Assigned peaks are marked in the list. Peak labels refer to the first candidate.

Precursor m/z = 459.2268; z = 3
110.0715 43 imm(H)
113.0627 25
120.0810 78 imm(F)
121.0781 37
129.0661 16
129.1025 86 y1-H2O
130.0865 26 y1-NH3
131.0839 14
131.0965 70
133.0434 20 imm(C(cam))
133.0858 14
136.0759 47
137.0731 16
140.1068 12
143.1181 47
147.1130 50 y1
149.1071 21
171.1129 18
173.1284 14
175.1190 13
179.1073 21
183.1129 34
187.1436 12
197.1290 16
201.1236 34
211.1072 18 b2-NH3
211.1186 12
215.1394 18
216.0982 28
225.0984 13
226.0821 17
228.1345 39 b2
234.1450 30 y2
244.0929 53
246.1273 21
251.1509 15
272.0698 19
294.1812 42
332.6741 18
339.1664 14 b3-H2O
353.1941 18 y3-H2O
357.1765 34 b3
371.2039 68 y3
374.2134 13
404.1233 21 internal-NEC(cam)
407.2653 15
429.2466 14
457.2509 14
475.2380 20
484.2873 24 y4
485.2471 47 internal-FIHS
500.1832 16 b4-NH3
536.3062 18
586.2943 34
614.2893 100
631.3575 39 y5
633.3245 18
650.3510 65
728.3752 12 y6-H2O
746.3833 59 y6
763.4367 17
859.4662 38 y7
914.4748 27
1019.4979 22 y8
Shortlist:
#1 INEC(cam)LDFIHSK: 0.99
Elemental formula: C60H94N16O19S
Monoisotopic mass: 1374.6602 Da
Mass error: -1.2 ppm
Matched intensity: 42%
Bonds covered: 9 of 10
Protein's organism: Arabidopsis thaliana
Order not shown by the fragments: I1-N2

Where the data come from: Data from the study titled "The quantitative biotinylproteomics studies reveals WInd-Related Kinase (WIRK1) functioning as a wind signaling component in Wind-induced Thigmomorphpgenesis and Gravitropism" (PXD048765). The sample is from Arabidopsis thaliana. Conditions of this sample: material: aerial parts; treatment: wind 4 m/s for 5 min; genotype: MKK1-TurboID transgenic. The spectra were recorded on Orbitrap Fusion Lumos.